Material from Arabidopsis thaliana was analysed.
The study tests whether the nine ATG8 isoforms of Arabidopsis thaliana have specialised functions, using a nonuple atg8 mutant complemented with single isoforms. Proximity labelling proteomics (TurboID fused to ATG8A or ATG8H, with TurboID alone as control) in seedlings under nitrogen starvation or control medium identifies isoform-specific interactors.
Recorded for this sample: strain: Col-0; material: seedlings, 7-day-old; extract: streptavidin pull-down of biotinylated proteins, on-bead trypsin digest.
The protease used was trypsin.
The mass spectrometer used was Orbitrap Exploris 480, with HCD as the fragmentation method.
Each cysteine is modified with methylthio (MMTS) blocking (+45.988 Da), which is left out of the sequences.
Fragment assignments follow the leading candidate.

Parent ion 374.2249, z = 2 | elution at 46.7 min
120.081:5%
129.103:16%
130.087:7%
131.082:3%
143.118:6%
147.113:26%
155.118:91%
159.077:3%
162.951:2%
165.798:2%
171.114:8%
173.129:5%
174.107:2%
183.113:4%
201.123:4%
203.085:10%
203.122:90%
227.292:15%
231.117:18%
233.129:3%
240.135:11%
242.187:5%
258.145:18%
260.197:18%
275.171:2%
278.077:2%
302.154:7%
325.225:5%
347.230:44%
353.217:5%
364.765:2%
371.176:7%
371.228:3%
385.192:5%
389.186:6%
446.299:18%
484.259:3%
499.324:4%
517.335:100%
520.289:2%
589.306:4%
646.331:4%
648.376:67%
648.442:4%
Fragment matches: 147.113 [y1], 260.197 [y2], 347.230 [y3], 446.299 [y4], 517.335 [y5], 648.376 [y6], 231.117 [b2], 302.154 [b3], 129.103 [y1-18], 130.087 [y1-17], 242.187 [y2-18], 499.324 [y5-18], 203.122 [a2], 143.118 [internal AV-28], 171.114 [internal AV], 173.129 [internal SL-28], 183.113 [internal SL-18], 201.123 [internal SL], 203.085 [internal MA], 240.135 [internal AVS-18], 258.145 [internal AVS], 371.228 [internal AVSL], 389.186 [internal MAVS]
Proposed peptide: VMAVSLK
Confidence in the match: 99%
Mods: none
Error: -1.1 ppm
Share of listed intensity explained: 74%
Bond coverage: 6 of 6
Precursor neutral mass: 746.435 Da